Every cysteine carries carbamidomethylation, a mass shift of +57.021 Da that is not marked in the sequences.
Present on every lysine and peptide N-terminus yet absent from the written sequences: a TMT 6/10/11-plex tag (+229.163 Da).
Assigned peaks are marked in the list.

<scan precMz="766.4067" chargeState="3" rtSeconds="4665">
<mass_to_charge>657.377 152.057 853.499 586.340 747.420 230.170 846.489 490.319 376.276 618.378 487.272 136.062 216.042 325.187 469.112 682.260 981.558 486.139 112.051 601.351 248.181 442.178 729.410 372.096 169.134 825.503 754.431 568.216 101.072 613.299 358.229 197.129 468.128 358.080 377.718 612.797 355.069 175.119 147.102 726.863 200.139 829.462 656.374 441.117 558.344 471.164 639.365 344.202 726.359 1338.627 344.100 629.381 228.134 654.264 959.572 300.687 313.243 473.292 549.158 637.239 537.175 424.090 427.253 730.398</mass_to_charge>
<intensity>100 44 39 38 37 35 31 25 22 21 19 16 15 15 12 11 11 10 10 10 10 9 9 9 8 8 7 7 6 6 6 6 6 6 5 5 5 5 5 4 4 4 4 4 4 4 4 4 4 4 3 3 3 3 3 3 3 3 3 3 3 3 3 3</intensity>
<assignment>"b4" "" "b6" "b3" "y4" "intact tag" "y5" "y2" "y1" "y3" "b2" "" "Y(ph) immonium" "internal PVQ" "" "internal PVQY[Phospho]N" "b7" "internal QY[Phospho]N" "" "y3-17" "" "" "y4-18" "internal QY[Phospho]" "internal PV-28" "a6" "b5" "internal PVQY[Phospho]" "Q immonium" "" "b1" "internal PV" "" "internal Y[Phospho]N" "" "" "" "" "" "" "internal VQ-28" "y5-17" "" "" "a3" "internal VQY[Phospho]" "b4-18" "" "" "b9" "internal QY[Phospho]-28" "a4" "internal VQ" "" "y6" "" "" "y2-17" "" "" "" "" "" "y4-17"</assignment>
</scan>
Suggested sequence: QEVAPVQY[Phospho]NIVEQNK (confidence 99%)
Molecular formula: C93[13C]8H164N23[15N]2O33P; Calculated monoisotopic mass: 2296.1870 Da; Bonds covered: 13 of 14; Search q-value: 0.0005; Observed mass: 2296.198 Da

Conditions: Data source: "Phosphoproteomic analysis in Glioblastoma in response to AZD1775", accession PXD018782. The sample is from Homo sapiens. The peptides result from digestion with trypsin. Tandem mass spectra were obtained by HCD.